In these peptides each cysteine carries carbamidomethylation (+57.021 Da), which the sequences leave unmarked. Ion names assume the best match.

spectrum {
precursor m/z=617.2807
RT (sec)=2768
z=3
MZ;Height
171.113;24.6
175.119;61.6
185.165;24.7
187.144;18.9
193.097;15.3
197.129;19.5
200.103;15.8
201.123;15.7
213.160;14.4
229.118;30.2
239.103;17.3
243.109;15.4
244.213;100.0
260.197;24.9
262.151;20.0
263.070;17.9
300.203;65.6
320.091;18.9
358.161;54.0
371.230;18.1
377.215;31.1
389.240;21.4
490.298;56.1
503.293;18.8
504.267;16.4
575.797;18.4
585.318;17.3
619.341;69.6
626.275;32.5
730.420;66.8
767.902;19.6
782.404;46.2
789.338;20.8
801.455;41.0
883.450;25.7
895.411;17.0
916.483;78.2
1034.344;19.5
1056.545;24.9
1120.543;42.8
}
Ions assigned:
y1 +R	175.119
y3 +TT	377.215
y4 +I	490.298
y5 +E	619.341
y6 +Y	782.404
y7 +T	883.450
b6-H2O	626.275
b7-H2O	789.338
Likeliest peptide: EADKEAYCTYEITTR (fairly high)
Calculated mass: 1848.8200 Da
Precursor mass error: +0.1 ppm
Measured neutral mass: 1848.820 Da
Residues the ladder does not order: E1-C8

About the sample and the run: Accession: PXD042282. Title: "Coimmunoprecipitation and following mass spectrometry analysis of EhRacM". Derived from Entamoeba histolytica HM-1:IMSS. Sample conditions: strain: HM-1:IMSS; material: trophozoites; genotype: HA-EhRacM overexpression; treatment: DSP crosslinking; medium: BIS medium; extract: anti-HA co-immunoprecipitation eluate. Proteins were proteolysed with trypsin. For these measurements the instrument was Orbitrap Fusion Lumos.